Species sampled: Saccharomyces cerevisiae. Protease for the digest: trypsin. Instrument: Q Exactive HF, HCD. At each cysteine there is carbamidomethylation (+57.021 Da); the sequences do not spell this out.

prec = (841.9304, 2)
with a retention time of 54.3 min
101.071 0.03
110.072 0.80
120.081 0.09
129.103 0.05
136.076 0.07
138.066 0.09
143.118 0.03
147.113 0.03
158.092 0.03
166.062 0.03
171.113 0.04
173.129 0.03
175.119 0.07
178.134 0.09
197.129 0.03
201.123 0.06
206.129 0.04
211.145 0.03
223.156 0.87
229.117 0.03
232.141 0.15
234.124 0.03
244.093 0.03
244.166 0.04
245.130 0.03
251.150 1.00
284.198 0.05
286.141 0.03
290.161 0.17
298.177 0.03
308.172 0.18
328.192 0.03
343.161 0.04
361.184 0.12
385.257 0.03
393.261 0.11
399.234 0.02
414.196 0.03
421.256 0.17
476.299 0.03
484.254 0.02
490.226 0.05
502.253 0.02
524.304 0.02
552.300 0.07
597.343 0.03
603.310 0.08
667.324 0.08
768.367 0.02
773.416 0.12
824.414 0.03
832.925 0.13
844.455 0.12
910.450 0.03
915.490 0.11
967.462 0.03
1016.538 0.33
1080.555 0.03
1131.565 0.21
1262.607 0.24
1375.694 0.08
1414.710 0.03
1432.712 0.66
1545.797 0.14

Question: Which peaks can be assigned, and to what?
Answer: 175.119 -> y1; 232.141 -> y2; 361.184 -> y3; 490.226 -> y4; 603.310 -> y5; 773.416 -> y7; 844.455 -> y8; 915.490 -> y9; 1016.538 -> y10; 1131.565 -> y11; 1262.607 -> y12; 1375.694 -> y13; 1432.712 -> y14; 1545.797 -> y15; 251.150 -> b2; 308.172 -> b3; 421.256 -> b4; 552.300 -> b5; 667.324 -> b6; 768.367 -> b7; 910.450 -> b9; 967.462 -> b10; 1080.555 -> b11; 158.092 -> y1-17; 1414.710 -> y14-18; 290.161 -> b3-18; 223.156 -> a2; 393.261 -> a4; 524.304 -> a5; 832.925 -> p-18^2+; 143.118 -> internal LG-28; 171.113 -> internal LG; 245.130 -> internal LM; 284.198 -> internal LGL; 110.072 -> imm H

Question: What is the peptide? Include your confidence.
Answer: HLGLMDTAAGILEEGR (almost certain)